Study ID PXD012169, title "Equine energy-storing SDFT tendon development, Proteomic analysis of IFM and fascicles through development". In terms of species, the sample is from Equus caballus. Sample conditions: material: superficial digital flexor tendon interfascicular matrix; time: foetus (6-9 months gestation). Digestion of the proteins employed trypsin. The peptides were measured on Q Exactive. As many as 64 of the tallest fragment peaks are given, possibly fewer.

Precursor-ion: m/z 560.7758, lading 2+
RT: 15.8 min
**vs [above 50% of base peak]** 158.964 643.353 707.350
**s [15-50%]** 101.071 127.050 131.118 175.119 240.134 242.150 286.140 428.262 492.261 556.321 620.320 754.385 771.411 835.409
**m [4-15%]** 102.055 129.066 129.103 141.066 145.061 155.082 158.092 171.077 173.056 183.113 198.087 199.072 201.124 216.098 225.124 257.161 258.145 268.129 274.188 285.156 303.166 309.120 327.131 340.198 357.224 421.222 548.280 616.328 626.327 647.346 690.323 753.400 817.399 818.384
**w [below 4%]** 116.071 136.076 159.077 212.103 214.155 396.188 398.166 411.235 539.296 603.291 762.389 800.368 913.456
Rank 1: GDLQSQAM[Oxidation]VR
Confidence in the match: very high, 99%
Competing matches: none close
Formula: C44H77N15O17S | Calculated mass: 1119.5343 Da | Bond coverage: 8 of 9 | Precursor neutral mass: 1119.537 Da
Assigned peaks:
101.071,Q immonium
145.061,a2
158.092,y1-17
173.056,b2
175.119,y1
257.161,y2-17
258.145,a3
268.129,b3-18
274.188,y2
286.140,b3
357.224,y3-64
396.188,b4-18
421.222,y3
428.262,y4-64
492.261,y4
556.321,y5-64
603.291,y5-17
620.320,y5
643.353,y6-64
690.323,y6-17
707.350,y6
771.411,y7-64
817.399,y7-18
818.384,y7-17
835.409,y7